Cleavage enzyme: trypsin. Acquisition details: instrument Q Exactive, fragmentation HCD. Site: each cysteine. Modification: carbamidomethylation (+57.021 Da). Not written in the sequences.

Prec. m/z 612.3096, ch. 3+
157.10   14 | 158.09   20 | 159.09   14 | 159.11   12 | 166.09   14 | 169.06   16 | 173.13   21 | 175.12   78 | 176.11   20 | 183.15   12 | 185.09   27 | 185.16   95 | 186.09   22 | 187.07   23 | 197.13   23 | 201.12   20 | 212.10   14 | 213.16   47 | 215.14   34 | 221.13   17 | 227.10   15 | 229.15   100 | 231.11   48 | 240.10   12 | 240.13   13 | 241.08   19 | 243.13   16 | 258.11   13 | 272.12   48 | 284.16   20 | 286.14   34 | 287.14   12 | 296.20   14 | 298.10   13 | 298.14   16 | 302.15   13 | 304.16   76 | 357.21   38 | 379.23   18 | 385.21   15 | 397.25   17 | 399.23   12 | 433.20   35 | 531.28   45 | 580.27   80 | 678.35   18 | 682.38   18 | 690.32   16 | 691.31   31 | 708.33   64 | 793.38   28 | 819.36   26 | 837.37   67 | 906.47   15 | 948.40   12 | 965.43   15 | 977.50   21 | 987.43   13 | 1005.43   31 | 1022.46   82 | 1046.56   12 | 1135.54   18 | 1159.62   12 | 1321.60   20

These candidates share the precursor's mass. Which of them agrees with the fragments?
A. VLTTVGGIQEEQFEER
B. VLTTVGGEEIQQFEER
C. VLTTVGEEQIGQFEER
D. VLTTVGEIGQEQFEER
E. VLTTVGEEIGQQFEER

D fits best. b and y ions matched to peaks: 8 for A, 7 for B, 8 for C, 11 for D and 8 for E.

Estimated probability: 99%
Annotation: 157.10 (int. VG), 158.09 (y1-NH3), 169.06 (int. GE-H2O), 173.13 (int. TV-CO), 175.12 (y1), 185.16 (a2), 186.09 (int. GQ), 187.07 (int. GE), 197.13 (int. LT-H2O), 201.12 (int. TV), 213.16 (b2), 215.14 (int. LT), 240.10 (int. QE-H2O), 243.13 (int. EI), 258.11 (int. QE), 286.14 (int. VGE), 287.14 (y2-NH3), 296.20 (b3-H2O), 304.16 (y2), 397.25 (b4-H2O), 399.23 (int. VGEI), 433.20 (y3), 580.27 (y4), 682.38 (b7-H2O), 690.32 (y5-H2O), 691.31 (y5-NH3), 708.33 (y5), 819.36 (y6-H2O), 837.37 (y6), 948.40 (y7-NH3), 965.43 (y7), 1005.43 (y8-NH3), 1022.46 (y8), 1135.54 (y9), 1321.60 (y11)